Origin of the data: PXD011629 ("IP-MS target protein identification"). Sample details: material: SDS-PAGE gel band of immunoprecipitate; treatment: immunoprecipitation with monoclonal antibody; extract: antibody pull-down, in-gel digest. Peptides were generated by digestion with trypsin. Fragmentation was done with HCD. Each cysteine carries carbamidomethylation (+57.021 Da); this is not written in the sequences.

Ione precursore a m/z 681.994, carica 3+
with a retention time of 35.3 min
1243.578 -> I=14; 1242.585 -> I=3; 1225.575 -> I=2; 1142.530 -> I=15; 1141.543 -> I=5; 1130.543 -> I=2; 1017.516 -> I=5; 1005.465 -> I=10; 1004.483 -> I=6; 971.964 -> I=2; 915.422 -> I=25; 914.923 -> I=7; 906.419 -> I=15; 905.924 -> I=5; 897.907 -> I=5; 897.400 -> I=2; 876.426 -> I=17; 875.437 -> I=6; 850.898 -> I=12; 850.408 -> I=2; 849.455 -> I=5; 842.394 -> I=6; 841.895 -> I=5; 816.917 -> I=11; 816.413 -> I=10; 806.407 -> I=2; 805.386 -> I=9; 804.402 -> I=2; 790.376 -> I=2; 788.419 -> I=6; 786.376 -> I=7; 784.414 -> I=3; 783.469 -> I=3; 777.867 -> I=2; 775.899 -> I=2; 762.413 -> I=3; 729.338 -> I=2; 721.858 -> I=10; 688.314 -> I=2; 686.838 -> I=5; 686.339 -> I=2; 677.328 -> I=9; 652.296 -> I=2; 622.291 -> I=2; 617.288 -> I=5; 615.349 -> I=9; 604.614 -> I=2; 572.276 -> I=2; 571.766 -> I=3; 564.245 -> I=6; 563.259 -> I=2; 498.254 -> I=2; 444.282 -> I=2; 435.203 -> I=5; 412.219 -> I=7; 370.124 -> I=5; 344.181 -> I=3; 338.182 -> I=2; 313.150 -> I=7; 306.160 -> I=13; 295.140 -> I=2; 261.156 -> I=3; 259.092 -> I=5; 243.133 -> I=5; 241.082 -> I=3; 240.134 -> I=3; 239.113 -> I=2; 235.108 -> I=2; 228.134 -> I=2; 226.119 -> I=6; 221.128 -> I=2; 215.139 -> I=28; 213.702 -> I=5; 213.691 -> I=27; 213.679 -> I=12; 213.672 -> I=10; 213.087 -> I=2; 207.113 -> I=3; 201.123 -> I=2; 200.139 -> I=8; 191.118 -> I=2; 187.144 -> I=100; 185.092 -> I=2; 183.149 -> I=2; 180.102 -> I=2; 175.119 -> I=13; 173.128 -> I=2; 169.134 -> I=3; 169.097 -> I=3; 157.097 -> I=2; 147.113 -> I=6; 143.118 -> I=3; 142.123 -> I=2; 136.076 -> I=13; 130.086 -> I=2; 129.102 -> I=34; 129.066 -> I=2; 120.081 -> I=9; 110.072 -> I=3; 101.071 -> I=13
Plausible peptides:
1. TLEEEAKTHEAQIQ(deam)EMR (prob. 98%)
PTMs: deamidation on Q14 | Formula: C84H138N24O33S | Monoisotopic mass: 2042.9579 Da | Bonds covered: 16 of 16 | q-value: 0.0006 | Source protein: Myosin-9 (MYH9, P35579) | Taxon: Homo sapiens | Residues the ladder does not order: none
Peak assignments: y1 +R (175.119); y2 +M (306.160); y3 +E (435.203); y4 +Q(deam) (564.245); y5 +I (677.328); y6 +Q (805.386); y7 +A (876.426); y8 +E (1005.465); y9 +H (1142.530); y9^2 (571.766); y10 +T (1243.578); y10^2 (622.291); y11^2 +K (686.339); y12^2 +A (721.858); y13^2 +E (786.376); y14^2 +E (850.898); y15^2 +E (915.422); y16^2 +L (971.964); b2 +TL (215.139); b3 +E (344.181); y9-17^2 (563.259); y10-18 (1225.575); y13-17^2 (777.867); y14-18^2 (841.895); y14-17^2 (842.394); y15-18^2 (906.419); a2 (187.144); AK internal (200.139); TH internal (239.113); EE-18 internal (241.082); LE internal (243.133); EE internal (259.092); imm. Q (101.071); imm. H (110.072)